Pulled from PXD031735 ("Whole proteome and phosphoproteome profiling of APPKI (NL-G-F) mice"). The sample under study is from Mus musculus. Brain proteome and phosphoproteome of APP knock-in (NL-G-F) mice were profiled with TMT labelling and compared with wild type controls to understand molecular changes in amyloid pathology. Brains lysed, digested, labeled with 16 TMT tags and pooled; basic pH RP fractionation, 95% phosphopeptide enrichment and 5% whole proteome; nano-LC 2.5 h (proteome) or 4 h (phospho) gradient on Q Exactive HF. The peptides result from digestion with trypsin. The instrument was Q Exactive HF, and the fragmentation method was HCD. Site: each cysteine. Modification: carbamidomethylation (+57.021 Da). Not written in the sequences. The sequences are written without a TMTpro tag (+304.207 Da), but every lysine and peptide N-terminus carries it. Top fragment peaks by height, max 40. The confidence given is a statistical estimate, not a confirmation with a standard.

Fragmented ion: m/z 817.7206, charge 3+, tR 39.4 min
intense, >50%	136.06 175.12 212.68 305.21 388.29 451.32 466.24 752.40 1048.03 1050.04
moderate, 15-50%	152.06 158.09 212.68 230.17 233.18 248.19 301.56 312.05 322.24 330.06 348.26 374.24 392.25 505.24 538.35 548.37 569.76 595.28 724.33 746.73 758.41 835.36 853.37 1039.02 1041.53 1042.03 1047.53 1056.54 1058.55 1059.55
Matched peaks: 175.12 is y1 | 305.21 is cleaved tag | 466.24 is y3 | 595.28 is y4 | 569.76 is y8 2+ | 724.33 is y5 | 853.37 is y6 | 158.09 is y1-NH3 | 505.24 is y7 2+ | 835.36 is y6-H2O
Peptide: S(+79.97)KS(+79.97)IEEREEEYQR
Assignment confidence: 0.99
PTMs: phosphorylation on S1 and phosphorylation on S3
Molecular formula: C85[13C]14H163N23[15N]4O40P2
Matched intensity: 27%
Bond coverage: 7 of 12
Neutral mass: 2450.140 Da
Residues whose order the peaks leave open: S1-E5, Y11-Q12